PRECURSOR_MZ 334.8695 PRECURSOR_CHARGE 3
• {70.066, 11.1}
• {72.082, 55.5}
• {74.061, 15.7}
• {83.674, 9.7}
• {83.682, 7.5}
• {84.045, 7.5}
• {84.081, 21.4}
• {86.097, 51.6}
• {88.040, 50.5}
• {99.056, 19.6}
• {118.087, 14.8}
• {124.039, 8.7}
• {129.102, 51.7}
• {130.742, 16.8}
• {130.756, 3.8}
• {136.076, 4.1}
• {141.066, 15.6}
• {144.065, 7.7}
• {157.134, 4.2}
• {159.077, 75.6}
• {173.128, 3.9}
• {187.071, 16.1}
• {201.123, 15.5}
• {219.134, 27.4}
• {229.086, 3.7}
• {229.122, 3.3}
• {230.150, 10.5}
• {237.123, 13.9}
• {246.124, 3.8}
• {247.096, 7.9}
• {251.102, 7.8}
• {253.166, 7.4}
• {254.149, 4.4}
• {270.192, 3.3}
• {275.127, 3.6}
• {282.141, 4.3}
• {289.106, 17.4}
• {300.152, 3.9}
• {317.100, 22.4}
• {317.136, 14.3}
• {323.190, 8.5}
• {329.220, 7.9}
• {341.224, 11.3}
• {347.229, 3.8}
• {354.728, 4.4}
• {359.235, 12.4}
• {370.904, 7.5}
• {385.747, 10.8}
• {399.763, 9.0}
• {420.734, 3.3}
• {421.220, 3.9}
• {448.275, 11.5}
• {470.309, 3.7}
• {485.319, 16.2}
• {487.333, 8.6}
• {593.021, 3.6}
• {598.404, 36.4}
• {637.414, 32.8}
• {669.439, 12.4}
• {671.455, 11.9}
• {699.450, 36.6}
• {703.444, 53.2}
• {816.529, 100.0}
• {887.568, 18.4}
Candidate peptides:
1. DAIRVTKTV	secure, 99%
Chemical formula: C43H79N13O14 | Calculated monoisotopic mass: 1001.5869 Da | Error: -0.3 ppm | Matched intensity: 55% | Cleavages seen: 7 of 8 | Protein match: WD repeat-containing protein 11 (WDR11, Q9BZH6) | Species: Homo sapiens | Neutral mass: 1001.587 Da | Stretches of unproven order: R4-V5
Annotation:
• {70.066, 11.1} none
• {72.082, 55.5} immonium V
• {74.061, 15.7} immonium T
• {83.674, 9.7} none
• {83.682, 7.5} none
• {84.045, 7.5} none
• {84.081, 21.4} immonium K-NH3
• {86.097, 51.6} immonium L/I
• {88.040, 50.5} a1+
• {99.056, 19.6} none
• {118.087, 14.8} y1+
• {124.039, 8.7} none
• {129.102, 51.7} none
• {130.742, 16.8} none
• {130.756, 3.8} none
• {136.076, 4.1} none
• {141.066, 15.6} none
• {144.065, 7.7} none
• {157.134, 4.2} none
• {159.077, 75.6} a2+
• {173.128, 3.9} none
• {187.071, 16.1} b2+
• {201.123, 15.5} y2-H2O+
• {219.134, 27.4} y2+
• {229.086, 3.7} none
• {229.122, 3.3} none
• {230.150, 10.5} internal TK
• {237.123, 13.9} none
• {246.124, 3.8} none
• {247.096, 7.9} none
• {251.102, 7.8} none
• {253.166, 7.4} none
• {254.149, 4.4} none
• {270.192, 3.3} internal IR
• {275.127, 3.6} none
• {282.141, 4.3} b3-H2O+
• {289.106, 17.4} none
• {300.152, 3.9} b3+
• {317.100, 22.4} none
• {317.136, 14.3} none
• {323.190, 8.5} none
• {329.220, 7.9} y3-H2O+
• {341.224, 11.3} none
• {347.229, 3.8} y3+
• {354.728, 4.4} none
• {359.235, 12.4} none
• {370.904, 7.5} none
• {385.747, 10.8} none
• {399.763, 9.0} y7-H2O++
• {420.734, 3.3} none
• {421.220, 3.9} none
• {448.275, 11.5} y4+
• {470.309, 3.7} internal IRVT
• {485.319, 16.2} internal RVTK
• {487.333, 8.6} none
• {593.021, 3.6} none
• {598.404, 36.4} none
• {637.414, 32.8} none
• {669.439, 12.4} none
• {671.455, 11.9} none
• {699.450, 36.6} none
• {703.444, 53.2} y6+
• {816.529, 100.0} y7+
• {887.568, 18.4} y8+

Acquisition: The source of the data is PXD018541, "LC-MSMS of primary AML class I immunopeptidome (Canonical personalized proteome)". Sample from Homo sapiens. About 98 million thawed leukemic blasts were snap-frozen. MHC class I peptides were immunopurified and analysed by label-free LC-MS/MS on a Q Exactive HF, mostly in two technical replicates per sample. Conditions of this sample: material: leukemic blasts; clinical group: acute myeloid leukemia; extract: MHC class I peptides. The peptides under study were measured in the absence of a protease digestion step. Instrument of acquisition: Q Exactive HF.